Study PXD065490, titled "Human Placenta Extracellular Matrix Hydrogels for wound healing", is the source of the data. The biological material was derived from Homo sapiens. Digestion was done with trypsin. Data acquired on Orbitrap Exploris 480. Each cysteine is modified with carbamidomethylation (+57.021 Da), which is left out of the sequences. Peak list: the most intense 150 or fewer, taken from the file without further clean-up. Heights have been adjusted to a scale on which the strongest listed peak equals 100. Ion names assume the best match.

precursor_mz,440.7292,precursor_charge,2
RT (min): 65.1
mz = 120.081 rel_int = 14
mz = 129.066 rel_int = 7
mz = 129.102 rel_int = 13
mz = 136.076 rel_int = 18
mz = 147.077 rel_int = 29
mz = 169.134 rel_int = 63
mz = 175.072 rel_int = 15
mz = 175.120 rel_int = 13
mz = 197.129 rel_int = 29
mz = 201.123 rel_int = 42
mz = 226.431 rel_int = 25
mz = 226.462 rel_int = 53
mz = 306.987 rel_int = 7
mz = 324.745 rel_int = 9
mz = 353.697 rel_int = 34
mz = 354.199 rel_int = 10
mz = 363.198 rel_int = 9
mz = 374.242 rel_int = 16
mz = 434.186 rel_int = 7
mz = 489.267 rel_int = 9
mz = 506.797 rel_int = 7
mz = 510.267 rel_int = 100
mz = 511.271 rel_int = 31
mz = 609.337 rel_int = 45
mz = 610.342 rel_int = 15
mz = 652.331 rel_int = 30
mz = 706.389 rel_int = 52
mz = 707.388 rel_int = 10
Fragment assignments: 175.120 [y1 +R]; 363.198 [y3 +TS]; 510.267 [y4 +F]; 609.337 [y5 +V]; 706.389 [y6 +P]; 353.697 [y6^2+]; 175.072 [b2 +SS]; 147.077 [a2]; 169.134 [int(PV-28)]; 197.129 [int(PV)]; 120.081 [Imm-F]; 354.199 [y6^2+ isotope]; 511.271 [y4 isotope]; 610.342 [y5 isotope]; 707.388 [y6 isotope]
Rank 1: SSPVFTSR (99%)
Precursor error: -1.3 ppm | Matched intensity: 66% | Bond coverage: 5 of 7 | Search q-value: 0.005 | From protein: Keratin, type II cytoskeletal 7 (KRT7, P08729) | Protein's organism: Homo sapiens | Cleavage: one end was not made by the enzyme | Order not fixed by the main ion series: T6-S7